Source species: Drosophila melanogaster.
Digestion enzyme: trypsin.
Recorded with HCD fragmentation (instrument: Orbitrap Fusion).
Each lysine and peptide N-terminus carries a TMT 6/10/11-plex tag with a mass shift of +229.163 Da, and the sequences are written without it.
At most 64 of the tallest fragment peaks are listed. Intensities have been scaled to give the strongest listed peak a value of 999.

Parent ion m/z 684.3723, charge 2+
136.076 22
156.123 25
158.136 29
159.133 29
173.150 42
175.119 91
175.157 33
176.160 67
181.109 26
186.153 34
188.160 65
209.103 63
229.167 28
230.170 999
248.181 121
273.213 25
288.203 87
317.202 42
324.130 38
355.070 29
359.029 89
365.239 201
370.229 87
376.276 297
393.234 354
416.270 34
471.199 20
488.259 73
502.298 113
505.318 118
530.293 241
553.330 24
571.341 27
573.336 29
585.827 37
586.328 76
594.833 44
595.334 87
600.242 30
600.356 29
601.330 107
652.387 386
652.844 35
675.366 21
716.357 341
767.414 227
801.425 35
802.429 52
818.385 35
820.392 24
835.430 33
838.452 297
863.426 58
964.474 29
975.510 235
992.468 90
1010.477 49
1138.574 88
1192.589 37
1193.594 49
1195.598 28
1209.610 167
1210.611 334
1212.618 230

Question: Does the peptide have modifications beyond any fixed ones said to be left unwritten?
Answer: None.

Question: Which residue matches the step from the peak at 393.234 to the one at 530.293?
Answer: A difference of 137.059 is observed; it matches histidine (H), residue mass 137.059.

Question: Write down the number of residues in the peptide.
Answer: 7 residues in total.

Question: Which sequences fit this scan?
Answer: YHADFEK (almost certain)

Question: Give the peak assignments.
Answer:
* 136.08 = imm Y
* 181.11 = internal-HA-CO
* 209.10 = internal-HA
* 230.17 = intact tag
* 324.13 = internal-HAD
* 365.24 = a(1)
* 376.28 = y(1)
* 393.23 = b(1)
* 471.20 = internal-HADF
* 488.26 = y(6)++
* 502.30 = a(2)
* 505.32 = y(2)
* 530.29 = b(2)
* 573.34 = a(3)
* 601.33 = b(3)
* 652.39 = y(3)
* 675.37 = prec-H2O++
* 716.36 = b(4)
* 767.41 = y(4)
* 835.43 = a(5)
* 838.45 = y(5)
* 863.43 = b(5)
* 964.47 = a(6)
* 975.51 = y(6)
* 992.47 = b(6)

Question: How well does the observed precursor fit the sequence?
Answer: Referenced to the computed m/z of 684.3716, the error is +1.0 ppm.